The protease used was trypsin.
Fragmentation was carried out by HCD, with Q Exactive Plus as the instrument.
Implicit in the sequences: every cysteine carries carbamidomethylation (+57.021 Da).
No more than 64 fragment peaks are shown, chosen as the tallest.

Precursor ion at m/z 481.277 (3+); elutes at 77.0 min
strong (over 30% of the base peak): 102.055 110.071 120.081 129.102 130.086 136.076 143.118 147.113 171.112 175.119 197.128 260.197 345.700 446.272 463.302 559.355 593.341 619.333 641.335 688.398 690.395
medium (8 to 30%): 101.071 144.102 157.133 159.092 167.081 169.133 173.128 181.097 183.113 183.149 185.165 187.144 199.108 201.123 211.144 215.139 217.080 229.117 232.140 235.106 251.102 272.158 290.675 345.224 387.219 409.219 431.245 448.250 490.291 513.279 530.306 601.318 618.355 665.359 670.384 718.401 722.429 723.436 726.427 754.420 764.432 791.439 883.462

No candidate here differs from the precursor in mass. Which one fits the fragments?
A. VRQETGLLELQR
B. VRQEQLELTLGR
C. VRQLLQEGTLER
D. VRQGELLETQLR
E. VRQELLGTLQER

The peptide is VRQEQLELTLGR (B). Matched b and y ions stand at 2 for A, 10 for B, 1 for C, 1 for D and 2 for E.

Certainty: almost certain
Fragment assignments: Imm-Q at 101.071, Imm-E at 102.055, b_2-NH3²⁺ at 120.081, y_1 at 175.119, y_2 at 232.140, int. TLG at 272.158, y_3 at 345.224, y_4 at 446.272, y_11³⁺ at 448.250, b_4 at 513.279, y_5 at 559.355, b_5 at 641.335, y_6-H2O at 670.384, y_6 at 688.398, a_6 at 726.427, b_6 at 754.420, b_7 at 883.462